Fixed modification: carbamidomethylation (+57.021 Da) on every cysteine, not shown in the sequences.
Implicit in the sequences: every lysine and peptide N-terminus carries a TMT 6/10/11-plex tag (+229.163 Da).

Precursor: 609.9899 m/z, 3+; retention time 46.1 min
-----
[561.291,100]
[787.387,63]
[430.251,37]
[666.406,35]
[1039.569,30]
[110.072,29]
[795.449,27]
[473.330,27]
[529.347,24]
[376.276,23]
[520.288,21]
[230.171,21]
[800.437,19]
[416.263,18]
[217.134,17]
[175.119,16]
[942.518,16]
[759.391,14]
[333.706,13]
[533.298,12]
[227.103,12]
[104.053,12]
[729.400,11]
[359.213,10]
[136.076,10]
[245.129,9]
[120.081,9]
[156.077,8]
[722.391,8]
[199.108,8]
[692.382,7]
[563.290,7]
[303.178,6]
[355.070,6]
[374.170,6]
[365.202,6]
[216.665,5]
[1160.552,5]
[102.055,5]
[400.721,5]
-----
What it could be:
* EIQEAIAVANATTMH (0.90)
Modified residues: only the fixed ones | Molecular formula: C75[13C]4H131N20[15N]O26S | Precursor error: +4.3 ppm | Matched intensity: 16% | Protein: Glutamine-rich 1 (Qrich1, A0A8I6AW46) | Residues: 763-777 | Protein's organism: Rattus norvegicus | Observed mass: 1826.948 Da
Assignments:
Imm-E	102.06
Imm-M	104.05
Imm-H	110.07
y1	156.08
cleaved tag	230.17
b1	359.21
b4	729.40
b5	800.44
Probably co-isolated: EAMPEPFEHLLQR (3+, m/z 609.32): y1 175.12, y2 303.18, y3 416.26, b2 430.25, y4 529.35, b3 561.29, y5 666.41, b5 787.39, y6 795.45, y7 942.52, y8 1039.57, b8 1160.55

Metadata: Source organism: Rattus norvegicus. The sample: material: adenohypophysis; multiplexed conditions: negative control and GnRH (gonadorelin) treated. Digestion: trypsin. The instrument in this experiment was Q Exactive HF; ions were fragmented by HCD.